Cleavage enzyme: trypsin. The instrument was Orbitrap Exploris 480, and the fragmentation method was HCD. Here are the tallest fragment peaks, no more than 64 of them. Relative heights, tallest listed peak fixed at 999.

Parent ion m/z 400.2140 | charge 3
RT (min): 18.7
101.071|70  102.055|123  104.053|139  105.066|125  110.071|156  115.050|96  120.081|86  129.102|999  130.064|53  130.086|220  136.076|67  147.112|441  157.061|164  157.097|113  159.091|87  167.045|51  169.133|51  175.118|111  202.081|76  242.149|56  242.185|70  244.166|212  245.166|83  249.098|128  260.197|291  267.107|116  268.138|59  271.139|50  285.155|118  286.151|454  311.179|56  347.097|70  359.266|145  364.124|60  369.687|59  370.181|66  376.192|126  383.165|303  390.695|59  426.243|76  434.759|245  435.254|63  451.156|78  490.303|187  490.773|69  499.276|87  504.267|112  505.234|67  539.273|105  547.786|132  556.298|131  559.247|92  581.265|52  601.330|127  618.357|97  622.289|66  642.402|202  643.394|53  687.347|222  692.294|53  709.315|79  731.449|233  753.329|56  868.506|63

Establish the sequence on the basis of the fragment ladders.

The precursor at m/z 400.2140 with charge 3+ has a neutral mass of 1197.620 Da.

In the y series, reading runs from the C-terminus and begins at water plus a proton (19.018):
y1 147.112: +128.094 = K
y2 260.197: +113.085 = L/I
y3 359.266: +99.069 = V
y4 490.303: +131.037 = M
y5 618.357: +128.054 = Q
y6 731.449: +113.092 = L/I
y7 868.506: +137.057 = H
Delta (MH+ - last y): 330.12 = a gap (residues unknown)

Stepping through the b ions from the N-terminus, beginning from a proton (1.007):
b2 202.081: +201.074 = a gap consistent with N + S
b(n) 581.265: +379.184 = a gap (residues unknown)
b(n) 709.315: +128.050 = Q

From b 202.081, y 868.506 and the neutral mass: 129.05 = E

Result: (201.074 Da)EHLQMVLK, incomplete where a mass is shown. Read L as L or I.

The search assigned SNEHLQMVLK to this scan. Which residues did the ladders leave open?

The gap of 201.074 is SN, calculated 201.075.
Whole peptide: calculated 1197.618 Da, measured 1197.620.

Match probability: 99%
Peaks accounted for: Imm-Q (101.071) | Imm-E (102.055) | Imm-M (104.053) | Imm-H (110.071) | y1-H2O (129.102) | y1-NH3 (130.086) | y1 (147.112) | b2 (202.081) | y2-H2O (242.185) | y2 (260.197) | y3 (359.266) | y7-NH3++ (426.243) | y7++ (434.759) | b4-NH3 (451.156) | y4 (490.303) | y8++ (499.276) | y9-NH3++ (547.786) | y9++ (556.298) | b5 (581.265) | y5-NH3 (601.330) | y5 (618.357) | b6-NH3 (692.294) | b6 (709.315) | y6 (731.449) | y7 (868.506)